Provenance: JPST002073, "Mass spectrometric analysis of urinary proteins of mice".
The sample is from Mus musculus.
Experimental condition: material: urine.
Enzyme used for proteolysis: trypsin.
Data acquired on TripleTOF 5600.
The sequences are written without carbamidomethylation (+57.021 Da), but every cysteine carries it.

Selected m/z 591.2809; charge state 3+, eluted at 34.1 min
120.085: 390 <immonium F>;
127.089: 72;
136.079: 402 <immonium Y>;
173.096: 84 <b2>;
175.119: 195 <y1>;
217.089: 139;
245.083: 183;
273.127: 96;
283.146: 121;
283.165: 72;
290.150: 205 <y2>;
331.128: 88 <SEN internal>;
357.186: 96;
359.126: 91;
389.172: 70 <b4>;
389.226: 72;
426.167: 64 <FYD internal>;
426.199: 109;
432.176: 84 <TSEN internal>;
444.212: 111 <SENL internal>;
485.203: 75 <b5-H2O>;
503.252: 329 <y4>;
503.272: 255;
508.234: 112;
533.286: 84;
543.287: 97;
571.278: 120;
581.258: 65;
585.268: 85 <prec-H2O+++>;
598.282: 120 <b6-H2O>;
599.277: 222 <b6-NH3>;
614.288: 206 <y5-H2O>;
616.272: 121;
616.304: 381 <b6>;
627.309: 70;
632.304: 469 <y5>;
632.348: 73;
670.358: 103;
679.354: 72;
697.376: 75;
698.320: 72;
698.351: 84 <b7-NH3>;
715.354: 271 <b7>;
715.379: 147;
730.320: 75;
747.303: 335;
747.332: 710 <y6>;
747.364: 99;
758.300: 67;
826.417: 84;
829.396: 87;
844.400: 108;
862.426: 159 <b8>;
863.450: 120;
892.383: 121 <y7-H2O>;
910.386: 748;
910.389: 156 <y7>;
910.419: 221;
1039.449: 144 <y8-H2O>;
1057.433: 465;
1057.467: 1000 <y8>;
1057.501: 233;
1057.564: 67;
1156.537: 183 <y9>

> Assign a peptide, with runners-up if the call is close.
ATSENLVFYDENVDR [confident]

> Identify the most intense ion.
The peak at m/z 1057.467 comes from y8, that is, the last 8 residues (FYDENVDR), charge 1+.

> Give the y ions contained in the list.
y1, y2, y4, y5, y6, y7, y8 and y9.

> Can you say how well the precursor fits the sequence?
From the calculated m/z, 591.2760, an error of +8.4 ppm follows.